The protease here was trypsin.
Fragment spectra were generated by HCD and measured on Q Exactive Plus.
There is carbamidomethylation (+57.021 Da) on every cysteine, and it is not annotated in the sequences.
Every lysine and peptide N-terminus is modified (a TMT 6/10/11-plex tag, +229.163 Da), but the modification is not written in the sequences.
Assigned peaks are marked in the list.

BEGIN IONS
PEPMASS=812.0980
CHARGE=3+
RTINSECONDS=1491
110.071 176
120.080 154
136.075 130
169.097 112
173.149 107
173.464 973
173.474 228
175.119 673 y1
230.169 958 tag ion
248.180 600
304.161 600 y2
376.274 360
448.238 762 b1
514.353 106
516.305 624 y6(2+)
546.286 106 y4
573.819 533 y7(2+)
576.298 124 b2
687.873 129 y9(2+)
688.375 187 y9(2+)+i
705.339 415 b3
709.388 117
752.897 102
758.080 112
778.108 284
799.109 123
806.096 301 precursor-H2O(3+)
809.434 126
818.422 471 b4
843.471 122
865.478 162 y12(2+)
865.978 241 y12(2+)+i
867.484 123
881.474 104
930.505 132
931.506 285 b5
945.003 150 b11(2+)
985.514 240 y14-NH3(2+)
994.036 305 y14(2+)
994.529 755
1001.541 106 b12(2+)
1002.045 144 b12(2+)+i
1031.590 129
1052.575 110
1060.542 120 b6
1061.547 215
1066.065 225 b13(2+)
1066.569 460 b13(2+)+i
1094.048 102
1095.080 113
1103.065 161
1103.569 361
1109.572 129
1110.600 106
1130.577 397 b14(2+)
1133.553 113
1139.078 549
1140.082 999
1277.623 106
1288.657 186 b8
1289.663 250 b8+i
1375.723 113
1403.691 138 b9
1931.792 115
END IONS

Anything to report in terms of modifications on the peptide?
Yes, it is modified: dioxidation on W1.

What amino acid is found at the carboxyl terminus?
R = arginine.

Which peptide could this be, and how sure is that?
W[Dioxidation]QELIELDDKQLEER [fairly high]

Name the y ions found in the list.
y1, y2, y4, y6, y7, y9, y12 and y14.

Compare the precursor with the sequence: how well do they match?
The calculated m/z is 812.1004, so the error is -2.9 ppm.

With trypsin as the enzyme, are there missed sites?
Cleavage did not occur after K10; the total is 1.